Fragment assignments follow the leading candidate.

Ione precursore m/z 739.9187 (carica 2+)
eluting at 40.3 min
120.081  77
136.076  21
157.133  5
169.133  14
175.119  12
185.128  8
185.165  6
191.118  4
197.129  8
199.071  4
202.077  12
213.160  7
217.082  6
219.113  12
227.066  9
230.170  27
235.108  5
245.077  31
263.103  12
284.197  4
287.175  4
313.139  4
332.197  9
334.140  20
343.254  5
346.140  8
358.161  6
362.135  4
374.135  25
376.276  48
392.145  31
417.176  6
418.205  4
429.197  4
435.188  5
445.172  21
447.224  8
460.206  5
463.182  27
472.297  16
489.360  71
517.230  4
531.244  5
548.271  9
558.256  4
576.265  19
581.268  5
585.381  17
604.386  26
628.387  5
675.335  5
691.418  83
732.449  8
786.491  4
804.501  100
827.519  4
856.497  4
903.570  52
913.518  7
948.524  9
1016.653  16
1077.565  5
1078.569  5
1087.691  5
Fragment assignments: y5 804.50, y4 691.42, imm(F) 120.08, y2 489.36, y6 903.57, y1 376.28, b3 392.15, b2 245.08, cleaved tag 230.17, b4 463.18, y3 604.39, b3-H2O 374.14, b4-H2O 445.17, internal DFA 334.14, b5 576.27, y7 1016.65, internal FA 219.11, internal DF 263.10, a5 548.27, internal FAL 332.20, b2-H2O 227.07, internal DFAL 447.22, internal AL 185.13, internal LV 213.16, a2 217.08, internal LV-CO 185.17, y8 1087.69, b6 675.34, a4 435.19, internal AL-CO 157.13, internal DF-CO 235.11, internal ALV 284.20, y5-H2O 786.49, b5-H2O 558.26, internal FA-CO 191.12
Best hit: EDFALVISDIK(+229.16)
Confidence: 0.99
Calculated monoisotopic mass: 1477.8231 Da
Precursor error: -0.2 ppm
Backbone bonds with an ion: 9 of 10
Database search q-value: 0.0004
Precursor neutral mass: 1477.823 Da
Order not fixed by the main ion series: E1-D2

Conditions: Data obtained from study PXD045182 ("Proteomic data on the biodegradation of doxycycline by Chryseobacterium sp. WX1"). Taxonomy: Chryseobacterium sp. P567. Sample details: strain: WX1; material: cells; time: 24 h; medium: doxycycline degradation medium. The peptides come from proteins digested with trypsin. Data were collected with HCD fragmentation on Orbitrap Exploris 480.